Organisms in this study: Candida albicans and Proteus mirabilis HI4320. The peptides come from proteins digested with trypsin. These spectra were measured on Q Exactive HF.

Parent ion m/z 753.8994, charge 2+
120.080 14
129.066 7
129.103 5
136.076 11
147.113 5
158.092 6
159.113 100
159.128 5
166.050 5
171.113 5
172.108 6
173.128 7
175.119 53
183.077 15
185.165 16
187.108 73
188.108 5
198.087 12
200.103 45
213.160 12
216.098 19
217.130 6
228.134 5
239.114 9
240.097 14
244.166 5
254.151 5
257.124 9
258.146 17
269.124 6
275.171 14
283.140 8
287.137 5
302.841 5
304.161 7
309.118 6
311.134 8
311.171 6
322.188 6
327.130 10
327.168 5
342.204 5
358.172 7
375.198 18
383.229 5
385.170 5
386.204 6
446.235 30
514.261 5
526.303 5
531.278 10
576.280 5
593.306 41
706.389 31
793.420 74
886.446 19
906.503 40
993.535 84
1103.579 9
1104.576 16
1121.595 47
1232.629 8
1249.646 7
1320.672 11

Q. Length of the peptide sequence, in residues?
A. Residue count: 14.

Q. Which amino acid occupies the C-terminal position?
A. The residue is arginine (R).

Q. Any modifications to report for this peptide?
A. Nope.

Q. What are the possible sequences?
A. SVAQQSLSLFAAER (firm, 99%)

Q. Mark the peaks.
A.
ion	m/z
a2	159.113
y9	993.535
y7	793.420
b2	187.108
y1	175.119
y10	1121.595
internal-AQ	200.103
y5	593.306
y8	906.503
y6	706.389
y4	446.235
internal-QS	216.098
y3	375.198
b3	258.146
y10-17	1104.576
Imm-F	120.080
internal-QS-18	198.087
y10-18	1103.579
internal-QQ	257.124
y11-17	1232.629
y11	1249.646
y3-17	358.172
y2	304.161
internal-AQ-28	172.108
b4	386.204
y1-17	158.092
y2-17	287.137
internal-VA	171.113
b5	514.261
y5-17	576.280